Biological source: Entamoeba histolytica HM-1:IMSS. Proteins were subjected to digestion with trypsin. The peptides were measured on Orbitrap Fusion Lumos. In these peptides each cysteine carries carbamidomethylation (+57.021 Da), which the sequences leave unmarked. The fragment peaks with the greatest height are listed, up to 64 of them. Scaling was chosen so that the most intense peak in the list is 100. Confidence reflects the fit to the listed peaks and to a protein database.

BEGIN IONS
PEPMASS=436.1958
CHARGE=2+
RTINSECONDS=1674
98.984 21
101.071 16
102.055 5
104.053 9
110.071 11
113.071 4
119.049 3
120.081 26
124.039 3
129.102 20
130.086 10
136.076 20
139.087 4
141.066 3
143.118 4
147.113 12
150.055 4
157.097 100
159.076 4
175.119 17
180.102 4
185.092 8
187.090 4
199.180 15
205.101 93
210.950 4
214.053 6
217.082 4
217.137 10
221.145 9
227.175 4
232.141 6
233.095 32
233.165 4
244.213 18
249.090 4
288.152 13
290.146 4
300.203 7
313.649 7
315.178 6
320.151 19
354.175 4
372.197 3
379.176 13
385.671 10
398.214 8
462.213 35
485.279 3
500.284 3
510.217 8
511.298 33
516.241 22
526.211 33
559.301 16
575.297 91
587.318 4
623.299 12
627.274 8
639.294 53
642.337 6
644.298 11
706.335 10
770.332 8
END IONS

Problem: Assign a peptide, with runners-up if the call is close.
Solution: TMLM[Oxidation]M[Oxidation]GR (confident)

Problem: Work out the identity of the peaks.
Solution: Imm-M at 104.053, y1 at 175.119, a2 at 205.101, y2 at 232.141, b2 at 233.095, y5-CH4SO^2 at 288.152, y3-CH4SO at 315.178, y5^2 at 320.151, y3 at 379.176, y6^2 at 385.671, y4-CH4SO at 462.213, y4 at 526.211, y5-CH4SO at 575.297, y5 at 639.294, y6-CH4SO at 706.335, y6 at 770.332

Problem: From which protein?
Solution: Elongation factor 2 (EHI_166810, B1N306), residues 432 to 438; it is shared, with other genes numbering 2.

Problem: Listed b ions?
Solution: b2.

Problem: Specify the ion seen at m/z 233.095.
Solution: m/z 233.095 is labelled b2, which refers to the first 2 residues (TM), charge 1+.

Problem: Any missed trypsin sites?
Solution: The peptide contains none.